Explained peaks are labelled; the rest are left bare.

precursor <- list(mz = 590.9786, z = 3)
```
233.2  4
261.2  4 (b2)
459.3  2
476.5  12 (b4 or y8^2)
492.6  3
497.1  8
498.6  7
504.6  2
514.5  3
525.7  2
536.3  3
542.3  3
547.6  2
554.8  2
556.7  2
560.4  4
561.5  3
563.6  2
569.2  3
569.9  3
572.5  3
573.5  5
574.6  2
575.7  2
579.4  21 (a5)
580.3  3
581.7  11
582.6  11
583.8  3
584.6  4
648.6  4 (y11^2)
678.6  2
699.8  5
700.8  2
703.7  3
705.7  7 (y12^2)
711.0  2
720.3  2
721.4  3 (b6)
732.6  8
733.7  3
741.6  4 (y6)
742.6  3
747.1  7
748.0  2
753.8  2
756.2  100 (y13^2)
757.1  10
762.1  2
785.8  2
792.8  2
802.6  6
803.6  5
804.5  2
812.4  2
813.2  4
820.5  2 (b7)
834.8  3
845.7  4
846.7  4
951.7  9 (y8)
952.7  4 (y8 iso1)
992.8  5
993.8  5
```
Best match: FLTNMNVPINELHTK - confident, 99%
Molecular formula: C79H127N21O23S
Theoretical neutral mass: 1769.9134 Da
Share of listed intensity explained: 46%
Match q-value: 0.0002

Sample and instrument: The sample was taken from Selaginella moellendorffii. Sample details: run type: fraction series; material: green tissue; extract: native protein extract, size exclusion chromatography; fraction: SEC fraction 05. For digestion, trypsin was used. Data were collected on Orbitrap Fusion Lumos. Fragment m/z values are accurate only to about 0.5.